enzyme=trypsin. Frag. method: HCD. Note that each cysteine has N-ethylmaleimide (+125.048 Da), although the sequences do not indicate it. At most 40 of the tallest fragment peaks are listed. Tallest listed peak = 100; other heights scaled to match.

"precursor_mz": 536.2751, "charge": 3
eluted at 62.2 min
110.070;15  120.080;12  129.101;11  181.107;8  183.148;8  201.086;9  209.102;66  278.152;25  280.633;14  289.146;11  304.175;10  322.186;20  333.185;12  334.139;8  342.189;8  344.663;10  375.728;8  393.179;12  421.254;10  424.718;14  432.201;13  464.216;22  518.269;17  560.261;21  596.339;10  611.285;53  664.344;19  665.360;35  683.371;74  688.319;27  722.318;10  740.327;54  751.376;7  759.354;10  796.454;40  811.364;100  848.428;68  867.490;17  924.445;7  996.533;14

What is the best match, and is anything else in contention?
- KPIEQSLAEFADMK, 99%

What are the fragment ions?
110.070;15 [?]  120.080;12 [Imm-F]  129.101;11 [y1-H2O]  181.107;8 [?]  183.148;8 [?]  201.086;9 [internal AE]  209.102;66 [?]  278.152;25 [y2]  280.633;14 [?]  289.146;11 [?]  304.175;10 [?]  322.186;20 [?]  333.185;12 [b6-H2O^2]  334.139;8 [internal FAD]  342.189;8 [b6^2]  344.663;10 [?]  375.728;8 [?]  393.179;12 [y3]  421.254;10 [?]  424.718;14 [?]  432.201;13 [?]  464.216;22 [y4]  518.269;17 [?]  560.261;21 [?]  596.339;10 [b5]  611.285;53 [y5]  664.344;19 [?]  665.360;35 [b6-H2O]  683.371;74 [b6]  688.319;27 [?]  722.318;10 [y6-H2O]  740.327;54 [y6]  751.376;7 [?]  759.354;10 [?]  796.454;40 [b7]  811.364;100 [y7]  848.428;68 [?]  867.490;17 [b8]  924.445;7 [y8]  996.533;14 [b9]
Probable second peptide in the scan: HFFQQAPSPSFWK, charge 3, m/z 536.26; its peaks: b3 432.201, b4 560.261, y5 664.344, b5 688.319, y6 751.376, b6 759.354, y7 848.428